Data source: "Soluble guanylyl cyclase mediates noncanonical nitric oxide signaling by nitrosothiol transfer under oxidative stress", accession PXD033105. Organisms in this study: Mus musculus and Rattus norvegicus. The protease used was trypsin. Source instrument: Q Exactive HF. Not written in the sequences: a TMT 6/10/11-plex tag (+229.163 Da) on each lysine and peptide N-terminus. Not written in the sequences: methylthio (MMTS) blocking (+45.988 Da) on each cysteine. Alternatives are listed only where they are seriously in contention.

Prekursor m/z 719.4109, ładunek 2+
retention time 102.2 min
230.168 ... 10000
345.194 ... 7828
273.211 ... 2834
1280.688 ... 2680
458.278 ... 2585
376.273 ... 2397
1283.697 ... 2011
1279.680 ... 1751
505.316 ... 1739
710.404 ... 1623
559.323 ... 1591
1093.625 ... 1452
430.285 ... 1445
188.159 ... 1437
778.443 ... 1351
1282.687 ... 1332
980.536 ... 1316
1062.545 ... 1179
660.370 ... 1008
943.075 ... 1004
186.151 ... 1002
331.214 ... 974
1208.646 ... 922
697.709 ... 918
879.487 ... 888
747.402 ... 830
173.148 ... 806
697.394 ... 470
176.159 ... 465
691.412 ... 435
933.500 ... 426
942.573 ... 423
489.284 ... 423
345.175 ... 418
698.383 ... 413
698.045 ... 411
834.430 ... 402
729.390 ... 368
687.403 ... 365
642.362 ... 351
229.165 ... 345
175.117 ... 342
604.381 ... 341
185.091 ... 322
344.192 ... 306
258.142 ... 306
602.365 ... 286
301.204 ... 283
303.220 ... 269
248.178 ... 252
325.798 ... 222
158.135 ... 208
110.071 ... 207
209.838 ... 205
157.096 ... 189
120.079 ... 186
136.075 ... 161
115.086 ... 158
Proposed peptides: {"DLTTSSVEK": "99%"}
Modifications: only the fixed ones; Matched intensity: 61%; Cleavages seen: 8 of 8; Precursor neutral mass: 1436.807 Da; Stretches of unproven order: none
Fragment annotation: {"y1+": 376.273, "y2+": 505.316, "y3+": 604.381, "y4+": 691.412, "y5+": 778.443, "y6+": 879.487, "y7+": 980.536, "y8+": 1093.625, "b1+": 345.194, "b2+": 458.278, "b3+": 559.323, "b4+": 660.370, "b5+": 747.402, "b6+": 834.430, "b7+": 933.500, "b8+": 1062.545, "b4-H2O+": 642.362, "b5-H2O+": 729.390, "a2+": 430.285, "p-H2O++": 710.404, "intact tag": 230.168}